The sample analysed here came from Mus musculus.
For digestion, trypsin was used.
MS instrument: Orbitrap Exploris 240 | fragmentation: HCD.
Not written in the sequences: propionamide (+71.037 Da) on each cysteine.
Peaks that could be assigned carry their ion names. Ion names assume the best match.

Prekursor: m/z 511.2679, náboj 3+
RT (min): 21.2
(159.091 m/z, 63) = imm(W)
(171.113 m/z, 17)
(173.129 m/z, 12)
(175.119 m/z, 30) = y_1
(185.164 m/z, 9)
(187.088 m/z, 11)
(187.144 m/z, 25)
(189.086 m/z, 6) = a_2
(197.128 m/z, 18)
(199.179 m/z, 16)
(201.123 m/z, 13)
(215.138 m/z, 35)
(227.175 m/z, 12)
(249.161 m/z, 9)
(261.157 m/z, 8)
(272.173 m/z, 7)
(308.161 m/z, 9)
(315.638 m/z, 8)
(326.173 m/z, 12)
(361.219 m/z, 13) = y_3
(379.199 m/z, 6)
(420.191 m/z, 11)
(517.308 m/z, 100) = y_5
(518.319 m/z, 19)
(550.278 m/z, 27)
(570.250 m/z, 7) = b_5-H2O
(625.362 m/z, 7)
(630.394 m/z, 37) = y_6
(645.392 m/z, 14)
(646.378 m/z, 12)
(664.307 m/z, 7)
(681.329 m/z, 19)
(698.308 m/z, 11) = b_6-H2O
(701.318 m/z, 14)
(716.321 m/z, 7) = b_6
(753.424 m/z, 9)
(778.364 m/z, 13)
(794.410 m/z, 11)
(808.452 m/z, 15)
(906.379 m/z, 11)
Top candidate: ESKENQWLGVSVR
Reliability: strong, 90%
Modified residues: none | Precursor mass error: +1.8 ppm | Bond coverage: 5 of 12 | Protein match: Integrin alpha-7 (Itga7, Q61738) | Residues: 117-129 | Organism: Mus musculus | Precursor neutral mass: 1530.782 Da | Order not fixed by the main ion series: E1-Q6, G9-V10, S11-V12